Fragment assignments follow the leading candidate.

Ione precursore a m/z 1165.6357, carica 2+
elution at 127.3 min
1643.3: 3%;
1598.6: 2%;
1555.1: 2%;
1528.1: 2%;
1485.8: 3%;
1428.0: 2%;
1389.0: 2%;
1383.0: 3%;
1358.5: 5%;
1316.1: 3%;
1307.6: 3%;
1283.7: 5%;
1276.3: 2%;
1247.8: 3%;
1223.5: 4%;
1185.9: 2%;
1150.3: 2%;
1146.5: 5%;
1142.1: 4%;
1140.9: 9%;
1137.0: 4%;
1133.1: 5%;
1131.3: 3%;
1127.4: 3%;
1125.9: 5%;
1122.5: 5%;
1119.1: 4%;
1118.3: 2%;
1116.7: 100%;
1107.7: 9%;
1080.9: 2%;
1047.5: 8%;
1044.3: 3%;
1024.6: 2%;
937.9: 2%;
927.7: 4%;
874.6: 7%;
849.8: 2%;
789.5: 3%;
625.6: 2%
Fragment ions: y8 (1047.5) | b7 (1283.7) | b4-H3PO4 (874.6) | p-H3PO4²⁺ (1116.7)
Leading candidate: [+229.1629]-MSK[+229.1629]S[+79.9663]PVDSSVLEGVK[+229.1629]
Match confidence: about even

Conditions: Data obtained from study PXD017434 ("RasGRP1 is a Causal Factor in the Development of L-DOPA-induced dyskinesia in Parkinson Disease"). Sample source (organism): Mus musculus. Sample details: material: striatum; treatment: L-DOPA; extract: phosphopeptide enrichment (Fe-NTA). Proteins were cut into peptides with trypsin. Instrument used: Orbitrap Fusion. Fragmentation used: CID. Fragment m/z values are accurate only to about 0.5.